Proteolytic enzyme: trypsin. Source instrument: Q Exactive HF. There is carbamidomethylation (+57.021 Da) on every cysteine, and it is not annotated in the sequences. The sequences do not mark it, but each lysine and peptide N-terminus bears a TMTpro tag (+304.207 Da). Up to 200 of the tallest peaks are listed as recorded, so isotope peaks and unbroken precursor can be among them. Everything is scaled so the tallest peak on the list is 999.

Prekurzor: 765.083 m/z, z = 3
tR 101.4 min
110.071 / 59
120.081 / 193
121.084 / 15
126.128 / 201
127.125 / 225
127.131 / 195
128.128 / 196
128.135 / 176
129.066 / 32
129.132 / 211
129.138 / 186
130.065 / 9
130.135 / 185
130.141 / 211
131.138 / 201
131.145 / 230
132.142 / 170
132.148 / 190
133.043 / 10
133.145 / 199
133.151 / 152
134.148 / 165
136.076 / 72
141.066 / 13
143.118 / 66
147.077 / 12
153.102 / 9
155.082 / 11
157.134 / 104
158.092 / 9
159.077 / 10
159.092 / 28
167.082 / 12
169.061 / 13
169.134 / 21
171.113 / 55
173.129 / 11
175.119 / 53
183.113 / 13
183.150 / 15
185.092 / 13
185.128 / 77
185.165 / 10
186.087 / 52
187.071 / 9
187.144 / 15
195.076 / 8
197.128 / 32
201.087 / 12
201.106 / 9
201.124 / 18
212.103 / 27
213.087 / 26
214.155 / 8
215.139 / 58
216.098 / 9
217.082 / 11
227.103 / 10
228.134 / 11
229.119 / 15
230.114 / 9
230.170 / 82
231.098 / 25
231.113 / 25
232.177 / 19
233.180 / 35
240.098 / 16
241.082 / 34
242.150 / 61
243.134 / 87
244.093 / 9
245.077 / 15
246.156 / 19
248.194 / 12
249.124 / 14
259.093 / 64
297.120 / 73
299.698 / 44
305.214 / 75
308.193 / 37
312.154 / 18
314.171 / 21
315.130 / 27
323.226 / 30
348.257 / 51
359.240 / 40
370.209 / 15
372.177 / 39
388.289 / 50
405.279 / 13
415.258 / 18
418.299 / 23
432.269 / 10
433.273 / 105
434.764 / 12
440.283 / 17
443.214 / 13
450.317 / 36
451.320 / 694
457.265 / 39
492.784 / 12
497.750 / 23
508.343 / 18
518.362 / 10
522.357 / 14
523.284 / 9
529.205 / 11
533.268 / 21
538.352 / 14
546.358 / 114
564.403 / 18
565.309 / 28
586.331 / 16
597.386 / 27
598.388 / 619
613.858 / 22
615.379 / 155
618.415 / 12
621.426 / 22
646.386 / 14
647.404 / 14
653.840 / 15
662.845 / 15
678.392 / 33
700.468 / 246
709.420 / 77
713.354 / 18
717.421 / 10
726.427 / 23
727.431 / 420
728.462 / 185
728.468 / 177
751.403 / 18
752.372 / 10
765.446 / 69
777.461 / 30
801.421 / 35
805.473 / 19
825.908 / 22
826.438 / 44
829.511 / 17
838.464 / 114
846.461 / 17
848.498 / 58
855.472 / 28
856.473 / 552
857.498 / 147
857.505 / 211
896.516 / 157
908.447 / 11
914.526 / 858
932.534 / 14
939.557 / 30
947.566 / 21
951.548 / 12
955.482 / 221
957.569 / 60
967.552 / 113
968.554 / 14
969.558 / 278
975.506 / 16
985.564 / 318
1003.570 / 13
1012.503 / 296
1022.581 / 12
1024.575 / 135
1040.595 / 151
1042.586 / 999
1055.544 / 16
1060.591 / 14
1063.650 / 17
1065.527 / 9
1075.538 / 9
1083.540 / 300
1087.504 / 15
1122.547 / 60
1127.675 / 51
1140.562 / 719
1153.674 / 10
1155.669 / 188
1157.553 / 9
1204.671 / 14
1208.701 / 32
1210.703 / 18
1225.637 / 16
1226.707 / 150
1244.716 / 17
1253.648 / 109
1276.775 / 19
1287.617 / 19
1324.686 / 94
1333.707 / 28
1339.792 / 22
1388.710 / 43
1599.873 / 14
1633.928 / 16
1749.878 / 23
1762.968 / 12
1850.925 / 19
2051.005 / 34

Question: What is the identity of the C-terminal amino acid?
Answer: K (lysine).

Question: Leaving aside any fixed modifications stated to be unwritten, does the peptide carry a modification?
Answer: Yes, specifically phosphorylation on S3.

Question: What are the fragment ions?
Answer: b8-H3PO4 (1042.59) | b6-H3PO4 (914.53) | b8 (1140.56) | y1 (451.32) | y2 (598.39) | y4 (856.47) | y3 (727.43) | b7-H3PO4 (985.56) | b7 (1083.54) | b6 (1012.50) | y5 (969.56) | tag reporter (131.15) | tag reporter (127.13) | b5 (955.48) | tag reporter (130.14) | tag reporter (129.13) | b5-H3PO4 (857.51) | tag reporter (131.14) | tag reporter (126.13) | tag reporter (133.15) | tag reporter (128.13) | tag reporter (127.13) | imm. F (120.08) | tag reporter (132.15) | b9-H3PO4 (1155.67) | tag reporter (129.14) | tag reporter (130.14) | b4-H3PO4 (728.46) | tag reporter (128.14) | tag reporter (132.14) | tag reporter (134.15) | b3-H3PO4 (615.38) | tag reporter (133.15) | y6 (1040.60) | b10-H3PO4 (1226.71) | b2 (546.36) | y4-H2O (838.46) | b9 (1253.65) | b1 (433.27) | internal-LA-CO (157.13) | b10 (1324.69) | internal-LE (243.13) | internal-LA (185.13) | y3-H2O (709.42) | cleaved tag (305.21) | internal-GL-CO (143.12) | internal-EE (259.09) | internal-AGL (242.15) | b8-H2O (1122.55) | internal-LE-CO (215.14) | internal-GL (171.11) | internal-GAG (186.09) | b4 (826.44) | y2²⁺ (299.70) | internal-IEE (372.18) | internal-EE-H2O (241.08) | internal-GA (129.07) | internal-EGAG (315.13) | internal-EE-CO (231.10) | b11-H3PO4 (1339.79) | internal-AIE (314.17) | b3 (713.35) | y8 (1210.70) | a7 (1055.54) | imm. F M+1 (121.08) | internal-EG-H2O (169.06) | internal-AIEE (443.21) | a1 (405.28) | y6-H2O (1022.58) | y5-H2O (951.55) | a2 (518.36) | internal-EG-CO (159.08) | y7 (1153.67) | internal-EG (187.07) | b7-H2O (1065.53)

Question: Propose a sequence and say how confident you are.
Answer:
1) QLS[Phospho]LEGAGLAIEEFK (very strong)

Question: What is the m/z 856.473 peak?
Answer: The peak at m/z 856.473 is the ion y4, which here means the last 4 residues (EEFK), charge 1+.

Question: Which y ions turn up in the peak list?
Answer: y1, y2, y3, y4, y5, y6, y7 and y8.